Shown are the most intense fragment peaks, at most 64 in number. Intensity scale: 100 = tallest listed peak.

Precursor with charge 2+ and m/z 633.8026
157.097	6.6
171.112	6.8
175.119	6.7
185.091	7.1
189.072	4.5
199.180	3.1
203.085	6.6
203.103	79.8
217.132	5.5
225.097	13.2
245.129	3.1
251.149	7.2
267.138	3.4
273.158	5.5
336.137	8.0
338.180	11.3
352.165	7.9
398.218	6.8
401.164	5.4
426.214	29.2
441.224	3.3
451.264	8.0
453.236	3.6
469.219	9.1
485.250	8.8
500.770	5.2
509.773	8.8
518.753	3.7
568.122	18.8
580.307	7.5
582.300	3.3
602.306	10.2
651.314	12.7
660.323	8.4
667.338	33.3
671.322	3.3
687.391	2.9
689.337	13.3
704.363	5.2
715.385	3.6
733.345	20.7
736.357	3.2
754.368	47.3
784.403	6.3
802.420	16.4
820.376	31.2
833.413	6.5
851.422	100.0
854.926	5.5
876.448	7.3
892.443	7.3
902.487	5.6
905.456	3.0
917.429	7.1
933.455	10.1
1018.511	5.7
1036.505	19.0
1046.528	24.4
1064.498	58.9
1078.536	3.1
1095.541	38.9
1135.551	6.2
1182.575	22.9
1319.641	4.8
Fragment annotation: 185.091 -> y2-18, 189.072 -> b2, 203.103 -> y2, 336.137 -> b3, 338.180 -> LHS internal, 352.165 -> GFF internal, 398.218 -> FLH internal, 469.219 -> HSPF internal, 485.250 -> FLHS internal, 671.322 -> y6, 733.345 -> b6, 784.403 -> y7, 820.376 -> b7, 917.429 -> b8, 1036.505 -> a9, 1064.498 -> b9, 1078.536 -> y9, 1135.551 -> y10
Peptide matches:
1. MGFFLHSPFPS (prob. 99%)
Theoretical neutral mass: 1265.5903 Da; Error: +0.3 ppm; From protein: Probable alpha,alpha-trehalose-phosphate synthase [UDP-forming] 7 (TPS7, Q9LMI0); Species: Arabidopsis thaliana; Measured neutral mass: 1265.591 Da; Cleavage: one end was not made by the enzyme; Stretches of unproven order: P10-S11

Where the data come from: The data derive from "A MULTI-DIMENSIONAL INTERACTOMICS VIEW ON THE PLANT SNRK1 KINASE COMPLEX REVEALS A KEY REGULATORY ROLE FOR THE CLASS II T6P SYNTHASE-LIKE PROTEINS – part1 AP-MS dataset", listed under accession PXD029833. Organism: Arabidopsis thaliana. GSrhino tag affinity purification on IgG magnetic beads from total protein extracts (some with DSP cross-linking or digitonin, or TAP), on-bead or in-solution Trypsin/Lys-C digestion, label-free LC-MS/MS on LTQ Orbitrap Velos or Q Exactive. The protease used was trypsin.